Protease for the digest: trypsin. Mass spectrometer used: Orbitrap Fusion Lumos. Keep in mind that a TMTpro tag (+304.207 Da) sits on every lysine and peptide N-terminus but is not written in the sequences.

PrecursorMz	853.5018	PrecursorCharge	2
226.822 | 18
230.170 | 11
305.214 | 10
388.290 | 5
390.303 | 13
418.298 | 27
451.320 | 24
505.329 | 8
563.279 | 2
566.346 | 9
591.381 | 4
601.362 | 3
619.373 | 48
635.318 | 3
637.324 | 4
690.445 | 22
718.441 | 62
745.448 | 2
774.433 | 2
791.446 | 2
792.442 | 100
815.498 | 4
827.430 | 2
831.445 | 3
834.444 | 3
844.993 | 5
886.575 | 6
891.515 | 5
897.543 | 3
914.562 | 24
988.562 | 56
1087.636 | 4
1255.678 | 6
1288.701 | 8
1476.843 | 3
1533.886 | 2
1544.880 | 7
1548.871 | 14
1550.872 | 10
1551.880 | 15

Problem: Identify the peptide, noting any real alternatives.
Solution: ISNVPVPEDK
Posterior probability: 99%
Alternatives: none found

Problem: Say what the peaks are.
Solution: 305.21 is whole tag, 390.30 is a1, 418.30 is b1, 451.32 is y1, 505.33 is b2, 566.35 is y2, 591.38 is a3, 601.36 is b3-H2O, 619.37 is b3, 690.45 is a4, 718.44 is b4, 774.43 is y4-H2O, 792.44 is y4, 815.50 is b5, 844.99 is precursor-NH3(2+), 891.52 is y5, 897.54 is b6-NH3, 914.56 is b6, 988.56 is y6, 1087.64 is y7, 1255.68 is b9, 1288.70 is y9

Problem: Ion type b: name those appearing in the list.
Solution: b1, b2, b3, b4, b5, b6 and b9.